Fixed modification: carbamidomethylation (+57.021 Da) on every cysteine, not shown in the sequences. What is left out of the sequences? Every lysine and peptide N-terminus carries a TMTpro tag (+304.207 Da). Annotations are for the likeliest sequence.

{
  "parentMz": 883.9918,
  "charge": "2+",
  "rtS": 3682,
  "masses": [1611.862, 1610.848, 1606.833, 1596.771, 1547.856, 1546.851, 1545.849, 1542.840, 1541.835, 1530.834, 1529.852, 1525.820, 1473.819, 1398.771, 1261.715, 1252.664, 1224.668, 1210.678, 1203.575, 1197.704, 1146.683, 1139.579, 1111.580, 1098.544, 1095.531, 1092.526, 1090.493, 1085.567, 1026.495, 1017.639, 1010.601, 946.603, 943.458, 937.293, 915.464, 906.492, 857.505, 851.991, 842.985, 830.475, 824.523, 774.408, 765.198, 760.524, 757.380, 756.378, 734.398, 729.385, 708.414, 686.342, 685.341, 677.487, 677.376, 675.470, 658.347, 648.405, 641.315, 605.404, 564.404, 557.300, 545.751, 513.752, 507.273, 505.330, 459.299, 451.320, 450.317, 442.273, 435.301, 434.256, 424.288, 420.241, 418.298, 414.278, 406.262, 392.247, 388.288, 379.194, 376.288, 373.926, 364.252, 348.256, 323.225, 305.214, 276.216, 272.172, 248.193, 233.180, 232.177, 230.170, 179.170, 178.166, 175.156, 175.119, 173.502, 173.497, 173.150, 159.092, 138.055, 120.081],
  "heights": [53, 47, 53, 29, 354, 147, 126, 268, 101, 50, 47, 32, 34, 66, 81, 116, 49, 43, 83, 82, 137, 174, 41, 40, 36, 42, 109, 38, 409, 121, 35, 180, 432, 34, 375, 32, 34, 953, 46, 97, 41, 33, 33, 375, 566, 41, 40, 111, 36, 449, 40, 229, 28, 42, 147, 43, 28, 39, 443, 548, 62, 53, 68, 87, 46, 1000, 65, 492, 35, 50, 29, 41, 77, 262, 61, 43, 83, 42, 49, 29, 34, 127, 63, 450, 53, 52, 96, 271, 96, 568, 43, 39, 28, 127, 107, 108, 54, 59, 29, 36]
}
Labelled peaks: 451.320 (y1 +K), 564.404 (y2 +L), 677.487 (y3 +I), 824.523 (y4 +M(ox)), 1010.601 (y5 +W), 1210.678 (y7 +EA), 442.273 (b1 +H), 557.300 (b2 +D), 686.342 (b3 +E), 757.380 (b4 +A), 379.194 (b4++), 943.458 (b5 +W), 1090.493 (b6 +M(ox)), 545.751 (b6++), 1203.575 (b7 +I), 760.524 (y4-CH4SO), 946.603 (y5-CH4SO), 1017.639 (y6-CH4SO), 1146.683 (y7-CH4SO), 1261.715 (y8-CH4SO), 1026.495 (b6-CH4SO), 1139.579 (b7-CH4SO), 1252.664 (b8-CH4SO), 414.278 (a1), 658.347 (a3), 729.385 (a4), 915.464 (a5), 851.991 (precursor-CH4SO++), 159.092 (imm(W)), 305.214 (cleaved tag)
Assignment: HDEAWM(ox)ILK (very high)
Mods: oxidation on M6
Elemental formula: C68[13C]14H129N15[15N]4O21S
Calculated mass: 1765.9682 Da
Intensity explained: 62%
Cleavages seen: 8 of 8
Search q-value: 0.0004

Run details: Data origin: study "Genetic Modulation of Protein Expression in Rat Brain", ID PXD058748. Derived from Rattus norvegicus. Conditions of this sample: material: whole brain. Digestion protease: trypsin. Setup: Orbitrap Fusion, HCD.